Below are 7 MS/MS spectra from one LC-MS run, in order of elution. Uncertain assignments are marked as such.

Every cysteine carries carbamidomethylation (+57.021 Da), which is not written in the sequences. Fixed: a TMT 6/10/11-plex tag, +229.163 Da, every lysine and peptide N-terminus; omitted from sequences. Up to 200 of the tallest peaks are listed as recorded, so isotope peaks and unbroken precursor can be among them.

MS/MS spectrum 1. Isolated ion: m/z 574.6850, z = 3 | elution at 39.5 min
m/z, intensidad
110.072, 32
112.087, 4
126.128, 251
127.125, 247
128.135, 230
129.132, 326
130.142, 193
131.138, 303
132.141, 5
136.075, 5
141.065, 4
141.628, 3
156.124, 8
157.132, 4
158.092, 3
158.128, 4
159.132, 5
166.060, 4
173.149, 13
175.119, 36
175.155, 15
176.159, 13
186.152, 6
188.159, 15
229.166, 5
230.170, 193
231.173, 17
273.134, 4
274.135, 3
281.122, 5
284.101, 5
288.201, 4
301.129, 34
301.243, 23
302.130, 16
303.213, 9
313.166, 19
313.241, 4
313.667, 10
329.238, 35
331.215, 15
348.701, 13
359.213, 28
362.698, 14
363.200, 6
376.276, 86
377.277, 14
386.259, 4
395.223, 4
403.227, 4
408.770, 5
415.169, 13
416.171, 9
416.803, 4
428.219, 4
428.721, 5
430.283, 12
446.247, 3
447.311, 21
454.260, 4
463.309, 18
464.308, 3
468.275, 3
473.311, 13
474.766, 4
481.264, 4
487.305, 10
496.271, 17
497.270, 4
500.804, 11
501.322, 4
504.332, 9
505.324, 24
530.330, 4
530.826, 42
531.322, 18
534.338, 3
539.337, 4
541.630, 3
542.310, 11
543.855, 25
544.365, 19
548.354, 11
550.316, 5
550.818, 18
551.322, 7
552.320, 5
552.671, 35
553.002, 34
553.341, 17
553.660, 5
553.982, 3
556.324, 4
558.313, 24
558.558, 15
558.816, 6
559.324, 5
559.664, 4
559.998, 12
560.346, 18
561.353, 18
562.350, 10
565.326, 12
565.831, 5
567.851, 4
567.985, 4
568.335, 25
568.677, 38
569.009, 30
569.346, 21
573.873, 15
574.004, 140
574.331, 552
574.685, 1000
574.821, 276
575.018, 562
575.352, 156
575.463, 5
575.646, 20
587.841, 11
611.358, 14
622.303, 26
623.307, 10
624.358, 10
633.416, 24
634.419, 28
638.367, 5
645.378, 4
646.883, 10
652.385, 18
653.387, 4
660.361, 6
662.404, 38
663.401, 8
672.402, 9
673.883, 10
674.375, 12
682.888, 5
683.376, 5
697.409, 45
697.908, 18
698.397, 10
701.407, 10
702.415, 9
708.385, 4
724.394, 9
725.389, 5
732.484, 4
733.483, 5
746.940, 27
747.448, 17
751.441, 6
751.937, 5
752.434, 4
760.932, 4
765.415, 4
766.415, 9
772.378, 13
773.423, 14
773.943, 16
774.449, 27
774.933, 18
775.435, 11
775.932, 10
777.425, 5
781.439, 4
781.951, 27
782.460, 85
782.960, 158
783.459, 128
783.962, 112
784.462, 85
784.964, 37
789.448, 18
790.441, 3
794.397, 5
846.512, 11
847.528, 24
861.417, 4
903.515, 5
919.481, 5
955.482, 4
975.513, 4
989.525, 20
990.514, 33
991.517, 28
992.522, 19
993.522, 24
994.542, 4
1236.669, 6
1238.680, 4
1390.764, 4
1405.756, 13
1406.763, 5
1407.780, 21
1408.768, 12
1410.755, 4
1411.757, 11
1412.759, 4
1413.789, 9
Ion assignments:
126.128  tag reporter
127.125  tag reporter
128.135  tag reporter
129.132  tag reporter
130.142  tag reporter
131.138  tag reporter
132.141  tag reporter isotope
230.170  whole tag
231.173  whole tag isotope
301.243  a1
329.238  b1
376.276  y1
377.277  y1 isotope
430.283  b2
447.311  y2
473.311  b5++
501.322  b3
530.826  b6++
548.354  y3
559.324  y6-NH3++
567.851  y6++
568.677  precursor-H2O+++
569.009  precursor-H2O+++ isotope
569.346  precursor-H2O+++ 2nd isotope
574.685  precursor+++
575.018  precursor+++ isotope
575.352  precursor+++ 2nd isotope
587.841  b7++
611.358  y7++
638.367  b8++
645.378  y4-NH3
646.883  y8++
662.404  y4
673.883  b9++
697.409  y9++
697.908  y9++ isotope
777.425  y5
Call: VTASKDNTAK (prob. 99%)
Protein match: Eukaryotic translation initiation factor 3 subunit I (Eif3i, Q9QZD9)
Specificity: one end was not made by the enzyme

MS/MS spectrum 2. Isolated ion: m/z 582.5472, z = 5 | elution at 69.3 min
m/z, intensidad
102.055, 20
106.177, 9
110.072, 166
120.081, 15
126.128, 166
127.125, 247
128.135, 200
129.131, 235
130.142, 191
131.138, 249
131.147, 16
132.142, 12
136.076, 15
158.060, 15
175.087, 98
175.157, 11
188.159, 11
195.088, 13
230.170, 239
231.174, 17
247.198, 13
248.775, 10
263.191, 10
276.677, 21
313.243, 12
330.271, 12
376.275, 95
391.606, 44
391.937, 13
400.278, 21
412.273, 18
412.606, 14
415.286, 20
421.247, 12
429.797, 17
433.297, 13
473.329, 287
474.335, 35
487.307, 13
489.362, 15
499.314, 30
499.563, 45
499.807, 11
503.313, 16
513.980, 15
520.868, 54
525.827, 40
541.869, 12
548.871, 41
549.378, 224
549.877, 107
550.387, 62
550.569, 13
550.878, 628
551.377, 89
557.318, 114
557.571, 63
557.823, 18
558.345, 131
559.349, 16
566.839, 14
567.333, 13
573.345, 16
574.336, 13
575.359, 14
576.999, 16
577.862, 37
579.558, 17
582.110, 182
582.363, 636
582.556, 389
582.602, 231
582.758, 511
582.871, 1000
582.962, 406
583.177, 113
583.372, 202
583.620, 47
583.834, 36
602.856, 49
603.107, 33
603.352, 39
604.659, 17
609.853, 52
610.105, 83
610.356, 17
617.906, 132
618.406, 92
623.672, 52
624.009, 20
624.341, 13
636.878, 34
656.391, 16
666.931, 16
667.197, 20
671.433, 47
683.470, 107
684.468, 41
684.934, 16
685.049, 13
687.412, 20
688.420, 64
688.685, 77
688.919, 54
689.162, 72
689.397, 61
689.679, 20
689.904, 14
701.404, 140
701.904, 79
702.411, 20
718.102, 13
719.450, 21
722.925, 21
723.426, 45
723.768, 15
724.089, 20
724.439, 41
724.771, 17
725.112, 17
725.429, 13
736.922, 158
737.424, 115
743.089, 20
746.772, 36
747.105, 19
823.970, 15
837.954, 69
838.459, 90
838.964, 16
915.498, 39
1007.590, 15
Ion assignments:
102.055  imm. E
110.072  imm. H
126.128  tag reporter
127.125  tag reporter
128.135  tag reporter
129.131  tag reporter
130.142  tag reporter
131.138  tag reporter
131.147  tag reporter
132.142  tag reporter isotope
195.088  internal HG
230.170  whole tag
231.174  whole tag isotope
376.275  y1
400.278  b2
412.273  y7+++
412.606  y7+++ isotope
415.286  internal GK
473.329  y2
474.335  y2 isotope
487.307  internal KE
503.313  y9+++
520.868  y5++
549.378  y6++
549.877  y6++ isotope
558.345  b4
559.349  b4 isotope
604.659  b12+++
617.906  y7++
618.406  y7++ isotope
623.672  b13+++
624.009  b13+++ isotope
624.341  b13+++ 2nd isotope
636.878  b8++
671.433  b5
683.470  y4
684.468  y4 isotope
701.404  b9++
701.904  b9++ isotope
702.411  b9++ 2nd isotope
736.922  b10++
737.424  b10++ isotope
746.772  y13+++
747.105  y13+++ isotope
837.954  b11++
838.459  b11++ isotope
838.964  b11++ 2nd isotope
915.498  b7
Call: GITGIEDKEAW[+15.9949]HGKPLPK (prob. 85%) or another sequence or form (prob. 15%)
Protein match: Transketolase (Tkt, P40142)

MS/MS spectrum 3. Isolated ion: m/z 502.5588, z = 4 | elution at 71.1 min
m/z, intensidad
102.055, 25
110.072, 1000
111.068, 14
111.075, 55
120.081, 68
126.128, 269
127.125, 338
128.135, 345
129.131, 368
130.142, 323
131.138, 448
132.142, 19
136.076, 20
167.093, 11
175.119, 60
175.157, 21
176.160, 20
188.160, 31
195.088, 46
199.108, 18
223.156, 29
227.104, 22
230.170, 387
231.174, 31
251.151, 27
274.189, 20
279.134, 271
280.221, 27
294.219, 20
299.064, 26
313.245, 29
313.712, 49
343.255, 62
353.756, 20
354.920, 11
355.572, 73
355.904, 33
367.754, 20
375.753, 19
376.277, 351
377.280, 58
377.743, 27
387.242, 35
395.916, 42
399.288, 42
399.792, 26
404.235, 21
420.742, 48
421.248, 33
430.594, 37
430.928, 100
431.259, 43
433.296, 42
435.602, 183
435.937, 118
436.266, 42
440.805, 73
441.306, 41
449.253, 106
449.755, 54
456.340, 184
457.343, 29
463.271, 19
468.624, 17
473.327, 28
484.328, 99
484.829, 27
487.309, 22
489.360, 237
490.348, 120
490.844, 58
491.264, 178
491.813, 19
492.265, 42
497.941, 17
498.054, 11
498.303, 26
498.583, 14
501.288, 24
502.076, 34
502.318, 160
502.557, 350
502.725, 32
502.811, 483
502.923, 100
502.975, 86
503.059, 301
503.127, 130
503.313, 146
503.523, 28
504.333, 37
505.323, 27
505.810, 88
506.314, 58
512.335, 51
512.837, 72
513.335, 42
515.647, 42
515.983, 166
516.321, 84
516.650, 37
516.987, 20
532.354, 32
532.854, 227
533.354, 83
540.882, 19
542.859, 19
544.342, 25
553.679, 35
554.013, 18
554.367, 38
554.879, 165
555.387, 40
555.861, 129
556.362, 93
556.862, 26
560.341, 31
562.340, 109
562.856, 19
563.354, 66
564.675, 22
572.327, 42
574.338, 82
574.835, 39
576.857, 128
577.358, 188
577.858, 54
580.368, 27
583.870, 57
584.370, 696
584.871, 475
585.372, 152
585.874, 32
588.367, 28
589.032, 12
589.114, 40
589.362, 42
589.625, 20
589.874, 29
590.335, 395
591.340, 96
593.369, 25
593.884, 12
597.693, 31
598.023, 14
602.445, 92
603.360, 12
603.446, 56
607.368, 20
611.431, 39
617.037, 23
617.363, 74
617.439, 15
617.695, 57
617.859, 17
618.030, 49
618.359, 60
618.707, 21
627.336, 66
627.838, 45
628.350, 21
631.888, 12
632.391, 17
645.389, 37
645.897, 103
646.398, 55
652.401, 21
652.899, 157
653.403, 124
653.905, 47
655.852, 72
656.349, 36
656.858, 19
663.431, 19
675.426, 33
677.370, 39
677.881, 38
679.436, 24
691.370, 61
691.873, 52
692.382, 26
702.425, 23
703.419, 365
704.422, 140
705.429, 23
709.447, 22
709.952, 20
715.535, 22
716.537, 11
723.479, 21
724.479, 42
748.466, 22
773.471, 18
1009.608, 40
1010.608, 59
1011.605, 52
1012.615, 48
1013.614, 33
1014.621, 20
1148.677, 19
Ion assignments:
110.072  imm. H
111.075  imm. H isotope
120.081  imm. F
126.128  tag reporter
127.125  tag reporter
128.135  tag reporter
129.131  tag reporter
130.142  tag reporter
131.138  tag reporter
132.142  tag reporter isotope
167.093  internal HG-CO
195.088  internal HG
223.156  internal LH-CO
230.170  whole tag
231.174  whole tag isotope
251.151  internal LH
376.277  y1
377.280  y1 isotope
404.235  b2
420.742  b6++
435.602  y7+++
435.937  y7+++ isotope
440.805  y3++
441.306  y3++ isotope
449.253  b7++
449.755  b7++ isotope
463.271  a3
491.264  b3
492.265  b3 isotope
498.054  precursor-H2O++++
498.303  precursor-NH3++++
502.557  precursor++++
502.811  precursor++++ isotope
503.059  precursor++++ 2nd isotope
503.313  precursor++++ 3rd isotope
555.861  y5++
556.362  y5++ isotope
556.862  y5++ 2nd isotope
562.340  a4
572.327  b4-H2O
584.370  y6++
584.871  y6++ isotope
585.372  y6++ 2nd isotope
585.874  y6++ 3rd isotope
590.335  b4
591.340  b4 isotope
652.899  y7++
653.403  y7++ isotope
653.905  y7++ 2nd isotope
675.426  a5
703.419  b5
704.422  b5 isotope
705.429  b5 2nd isotope
709.447  y8++
709.952  y8++ isotope
Call: SSSVLHGMVFKK (prob. 99%)
Specificity: one end was not made by the enzyme

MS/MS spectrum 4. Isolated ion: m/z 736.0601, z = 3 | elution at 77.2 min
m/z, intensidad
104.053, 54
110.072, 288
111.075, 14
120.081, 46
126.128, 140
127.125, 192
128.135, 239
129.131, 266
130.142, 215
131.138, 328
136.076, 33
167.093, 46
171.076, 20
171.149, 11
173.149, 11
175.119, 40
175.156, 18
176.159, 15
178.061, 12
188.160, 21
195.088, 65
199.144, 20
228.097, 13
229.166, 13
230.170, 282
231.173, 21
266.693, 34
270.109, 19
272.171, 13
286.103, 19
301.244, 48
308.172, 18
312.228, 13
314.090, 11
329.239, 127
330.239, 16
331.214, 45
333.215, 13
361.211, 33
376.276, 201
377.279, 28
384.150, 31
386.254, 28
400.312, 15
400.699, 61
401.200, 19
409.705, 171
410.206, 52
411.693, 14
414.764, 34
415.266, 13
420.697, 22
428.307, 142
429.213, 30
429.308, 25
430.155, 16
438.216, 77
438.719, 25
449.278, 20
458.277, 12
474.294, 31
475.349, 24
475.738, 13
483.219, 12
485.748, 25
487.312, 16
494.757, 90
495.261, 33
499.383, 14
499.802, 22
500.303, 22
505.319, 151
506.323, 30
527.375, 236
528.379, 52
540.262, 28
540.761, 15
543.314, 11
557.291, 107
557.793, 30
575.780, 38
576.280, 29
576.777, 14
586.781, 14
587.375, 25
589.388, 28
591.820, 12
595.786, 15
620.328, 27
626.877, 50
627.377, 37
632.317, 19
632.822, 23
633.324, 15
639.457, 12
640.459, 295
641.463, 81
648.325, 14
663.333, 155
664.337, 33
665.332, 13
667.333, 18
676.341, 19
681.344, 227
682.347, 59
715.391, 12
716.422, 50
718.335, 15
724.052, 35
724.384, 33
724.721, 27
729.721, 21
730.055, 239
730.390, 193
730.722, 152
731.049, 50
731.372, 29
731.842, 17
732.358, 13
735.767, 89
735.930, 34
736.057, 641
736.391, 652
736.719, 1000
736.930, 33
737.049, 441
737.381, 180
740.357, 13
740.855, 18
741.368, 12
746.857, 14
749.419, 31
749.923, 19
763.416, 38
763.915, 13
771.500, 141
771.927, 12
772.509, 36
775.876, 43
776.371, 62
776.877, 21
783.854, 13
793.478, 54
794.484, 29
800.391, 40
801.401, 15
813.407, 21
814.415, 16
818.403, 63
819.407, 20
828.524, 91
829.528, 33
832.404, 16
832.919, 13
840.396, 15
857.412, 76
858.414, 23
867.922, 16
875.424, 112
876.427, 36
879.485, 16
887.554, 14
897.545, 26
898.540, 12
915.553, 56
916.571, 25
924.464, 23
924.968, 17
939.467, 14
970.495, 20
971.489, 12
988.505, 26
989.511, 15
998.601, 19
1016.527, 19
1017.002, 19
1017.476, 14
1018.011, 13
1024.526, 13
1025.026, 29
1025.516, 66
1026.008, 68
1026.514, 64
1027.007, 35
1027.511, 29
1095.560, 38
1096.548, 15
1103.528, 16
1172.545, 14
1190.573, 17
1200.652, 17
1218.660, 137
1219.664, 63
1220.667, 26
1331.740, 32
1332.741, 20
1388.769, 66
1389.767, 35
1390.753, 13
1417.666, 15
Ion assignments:
104.053  imm. M
110.072  imm. H
111.075  imm. H isotope
126.128  tag reporter
127.125  tag reporter
128.135  tag reporter
129.131  tag reporter
130.142  tag reporter
131.138  tag reporter
171.149  internal VV-CO
199.144  internal VV
230.170  whole tag
231.173  whole tag isotope
301.244  a1
312.228  internal VVL
314.090  internal H[+15.9949]C
329.239  b1
330.239  b1 isotope
376.276  y1
377.279  y1 isotope
400.312  a2
400.699  y4-H2O++
401.200  y4-H2O++ isotope
409.705  y4++
410.206  y4++ isotope
428.307  b2
429.213  y5-H2O++
429.308  b2 isotope
438.216  y5++
438.719  y5++ isotope
485.748  y6-H2O++
487.312  y2-H2O
494.757  y6++
495.261  y6++ isotope
499.383  a3
505.319  y2
506.323  y2 isotope
527.375  b3
528.379  b3 isotope
586.781  y8-H2O++
595.786  y8++
640.459  b4
641.463  b4 isotope
648.325  y3-NH3
718.335  y11++
730.055  precursor-H2O+++
730.390  precursor-H2O+++ isotope
730.722  precursor-H2O+++ 2nd isotope
736.057  precursor+++
736.391  precursor+++ isotope
771.500  b5
772.509  b5 isotope
783.854  y12++
800.391  y4-H2O
801.401  y4-H2O isotope
818.403  y4
819.407  y4 isotope
828.524  b6
829.528  b6 isotope
840.396  y13++
857.412  y5-H2O
858.414  y5-H2O isotope
875.424  y5
876.427  y5 isotope
887.554  a7
897.545  b7-H2O
915.553  b7
939.467  y15++
970.495  y6-H2O
988.505  y6
989.511  y6 isotope
1103.528  y7
1190.573  y8
1200.652  b10-H2O
1218.660  b10
1219.664  b10 isotope
1220.667  b10 2nd isotope
1331.740  b11
1332.741  b11 isotope
1388.769  b12
1389.767  b12 isotope
1417.666  y11-H2O
Call: VVVLMGSTSDLGH[+15.9949]CEK (prob. 65%) or another sequence or form (prob. 35%)

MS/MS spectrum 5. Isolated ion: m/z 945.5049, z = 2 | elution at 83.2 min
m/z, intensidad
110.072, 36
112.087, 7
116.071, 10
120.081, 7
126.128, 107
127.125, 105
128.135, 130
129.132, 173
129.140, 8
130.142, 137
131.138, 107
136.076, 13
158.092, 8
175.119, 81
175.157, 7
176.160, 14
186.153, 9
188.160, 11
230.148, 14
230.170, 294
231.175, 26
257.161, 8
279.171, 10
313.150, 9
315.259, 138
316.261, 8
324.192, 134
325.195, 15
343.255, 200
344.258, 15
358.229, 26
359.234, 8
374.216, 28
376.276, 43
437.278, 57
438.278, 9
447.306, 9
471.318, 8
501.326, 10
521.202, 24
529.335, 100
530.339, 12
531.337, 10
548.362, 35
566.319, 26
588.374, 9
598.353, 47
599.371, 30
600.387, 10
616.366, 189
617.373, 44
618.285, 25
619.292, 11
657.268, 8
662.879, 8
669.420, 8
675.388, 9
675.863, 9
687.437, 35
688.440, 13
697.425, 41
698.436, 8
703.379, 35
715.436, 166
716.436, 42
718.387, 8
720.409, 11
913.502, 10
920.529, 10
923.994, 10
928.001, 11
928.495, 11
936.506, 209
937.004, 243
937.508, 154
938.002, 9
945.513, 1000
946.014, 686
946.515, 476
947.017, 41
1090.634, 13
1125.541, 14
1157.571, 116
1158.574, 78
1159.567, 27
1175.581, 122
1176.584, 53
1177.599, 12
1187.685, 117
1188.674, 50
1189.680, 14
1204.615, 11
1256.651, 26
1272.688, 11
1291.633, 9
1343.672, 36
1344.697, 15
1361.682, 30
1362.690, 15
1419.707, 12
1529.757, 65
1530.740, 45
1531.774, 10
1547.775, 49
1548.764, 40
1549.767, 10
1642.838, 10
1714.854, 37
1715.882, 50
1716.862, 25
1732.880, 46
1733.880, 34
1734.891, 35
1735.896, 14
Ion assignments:
112.087  imm. R-NH3
126.128  tag reporter
127.125  tag reporter
128.135  tag reporter
129.132  tag reporter
129.140  tag reporter
130.142  tag reporter
131.138  tag reporter
158.092  y1-NH3
175.119  y1
230.170  whole tag
231.175  whole tag isotope
257.161  y2-NH3
315.259  a1
316.261  a1 isotope
343.255  b1
344.258  b1 isotope
529.335  b2
530.339  b2 isotope
588.374  a3
598.353  b3-H2O
600.387  y5
616.366  b3
617.373  b3 isotope
687.437  a4
688.440  a4 isotope
697.425  b4-H2O
715.436  b4
716.436  b4 isotope
936.506  precursor-H2O++
937.004  precursor-H2O++ isotope
937.508  precursor-H2O++ 2nd isotope
938.002  precursor-H2O++ 3rd isotope
945.513  precursor++
946.014  precursor++ isotope
946.515  precursor++ 2nd isotope
947.017  precursor++ 3rd isotope
1157.571  y10-H2O
1158.574  y10-H2O isotope
1175.581  y10
1176.584  y10 isotope
1256.651  y11-H2O
1343.672  y12-H2O
1361.682  y12
1362.690  y12 isotope
1529.757  y13-H2O
1530.740  y13-NH3
1547.775  y13
1715.882  b13
Call: IWSVP[+15.9949]NTSCVQVVR (prob. 35%) or another sequence or form (prob. 65%)

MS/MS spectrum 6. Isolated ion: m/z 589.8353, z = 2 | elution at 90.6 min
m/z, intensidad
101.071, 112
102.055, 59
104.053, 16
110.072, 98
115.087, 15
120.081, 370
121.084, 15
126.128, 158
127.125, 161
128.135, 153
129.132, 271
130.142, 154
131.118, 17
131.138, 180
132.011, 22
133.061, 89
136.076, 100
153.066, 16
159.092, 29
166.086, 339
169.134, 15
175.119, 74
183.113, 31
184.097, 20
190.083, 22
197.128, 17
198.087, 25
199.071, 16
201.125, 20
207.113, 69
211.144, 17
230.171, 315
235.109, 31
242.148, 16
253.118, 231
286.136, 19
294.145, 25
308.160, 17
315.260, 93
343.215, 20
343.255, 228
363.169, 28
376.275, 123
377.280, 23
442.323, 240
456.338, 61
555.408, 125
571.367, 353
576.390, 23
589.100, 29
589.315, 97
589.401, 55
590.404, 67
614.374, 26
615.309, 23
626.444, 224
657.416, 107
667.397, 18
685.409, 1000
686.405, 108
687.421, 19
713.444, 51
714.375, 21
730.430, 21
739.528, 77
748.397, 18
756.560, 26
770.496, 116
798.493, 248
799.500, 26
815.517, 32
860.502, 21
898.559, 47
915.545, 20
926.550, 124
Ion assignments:
101.071  imm. Q
102.055  imm. E
120.081  imm. F
121.084  imm. F isotope
126.128  tag reporter
127.125  tag reporter
128.135  tag reporter
129.132  tag reporter
130.142  tag reporter
131.138  tag reporter
166.086  y1
230.171  whole tag
235.109  y2-H2O
242.148  internal LQ
253.118  y2
315.260  a1
343.255  b1
363.169  y3-H2O
442.323  b2
571.367  b3
657.416  a4
667.397  b4-H2O
685.409  b4
770.496  a5
798.493  b5
799.500  b5 isotope
898.559  a6
926.550  b6
Call: IVENLQSF (prob. 99%)
Protein match: Sarcoplasmic/endoplasmic reticulum calcium ATPase 3 (Atp2a3, Q64518)
Specificity: one end was not made by the enzyme

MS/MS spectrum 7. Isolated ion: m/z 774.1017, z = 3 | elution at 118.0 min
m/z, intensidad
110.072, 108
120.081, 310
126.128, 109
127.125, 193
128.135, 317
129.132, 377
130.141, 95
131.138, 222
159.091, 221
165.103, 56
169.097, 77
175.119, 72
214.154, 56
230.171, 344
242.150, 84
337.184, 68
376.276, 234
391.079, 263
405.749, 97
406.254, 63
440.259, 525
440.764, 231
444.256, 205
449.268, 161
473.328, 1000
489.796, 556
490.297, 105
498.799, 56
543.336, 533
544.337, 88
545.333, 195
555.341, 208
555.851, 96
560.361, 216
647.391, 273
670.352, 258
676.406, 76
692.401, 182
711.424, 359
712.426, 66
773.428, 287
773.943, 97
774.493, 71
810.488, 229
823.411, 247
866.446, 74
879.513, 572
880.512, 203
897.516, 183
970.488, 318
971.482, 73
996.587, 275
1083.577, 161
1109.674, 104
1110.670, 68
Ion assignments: no ion series assigned
Call: not identified

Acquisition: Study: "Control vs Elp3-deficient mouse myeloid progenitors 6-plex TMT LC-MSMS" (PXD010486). The sample was sourced from Mus musculus. Recorded for this sample: material: bone marrow myeloid progenitor cells (Lineage- Sca1- Kit+); genotypes mixed: control (Elp3 floxed) and Elp3-deficient (Elp3 floxed vav-iCre), 3 each. Digested with trypsin. Instrument: Q Exactive.